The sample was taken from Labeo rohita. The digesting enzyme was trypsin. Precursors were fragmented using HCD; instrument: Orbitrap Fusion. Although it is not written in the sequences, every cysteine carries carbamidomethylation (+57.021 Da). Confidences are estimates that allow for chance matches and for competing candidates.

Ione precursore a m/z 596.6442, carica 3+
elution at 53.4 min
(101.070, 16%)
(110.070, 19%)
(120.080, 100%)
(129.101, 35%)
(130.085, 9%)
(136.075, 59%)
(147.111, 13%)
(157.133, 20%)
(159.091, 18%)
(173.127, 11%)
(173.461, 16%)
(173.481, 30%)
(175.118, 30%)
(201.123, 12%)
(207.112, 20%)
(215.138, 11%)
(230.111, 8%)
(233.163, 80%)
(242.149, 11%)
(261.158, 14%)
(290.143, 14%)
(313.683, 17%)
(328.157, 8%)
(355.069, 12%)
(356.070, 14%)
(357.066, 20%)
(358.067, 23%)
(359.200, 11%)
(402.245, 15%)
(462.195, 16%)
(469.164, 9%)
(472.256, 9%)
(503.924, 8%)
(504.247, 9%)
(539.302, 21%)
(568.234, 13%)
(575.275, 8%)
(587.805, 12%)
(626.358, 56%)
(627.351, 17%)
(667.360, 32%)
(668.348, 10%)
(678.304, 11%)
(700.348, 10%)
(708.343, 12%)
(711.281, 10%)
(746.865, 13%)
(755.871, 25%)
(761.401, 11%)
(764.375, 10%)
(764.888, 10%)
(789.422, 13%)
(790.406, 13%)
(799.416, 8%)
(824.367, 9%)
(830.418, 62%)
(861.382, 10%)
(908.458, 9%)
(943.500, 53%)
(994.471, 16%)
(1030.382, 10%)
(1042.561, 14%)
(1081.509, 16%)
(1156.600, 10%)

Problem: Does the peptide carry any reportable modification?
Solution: No, none to report.

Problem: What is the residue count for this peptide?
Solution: Its length is 14 residues.

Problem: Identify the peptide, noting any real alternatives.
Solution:
1. FLQENNVLYQHNLR	firm, 99%

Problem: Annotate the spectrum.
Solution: 101.070 is immonium Q; 110.070 is immonium H; 120.080 is immonium F; 136.075 is immonium Y; 175.118 is y1; 233.163 is a2; 242.149 is int LQ; 261.158 is b2; 328.157 is int NNV; 402.245 is y3; 472.256 is y7++; 539.302 is y4; 667.360 is y5; 700.348 is y11++; 755.871 is y12-NH3++; 764.375 is y12++; 830.418 is y6; 943.500 is y7; 1042.561 is y8; 1156.600 is y9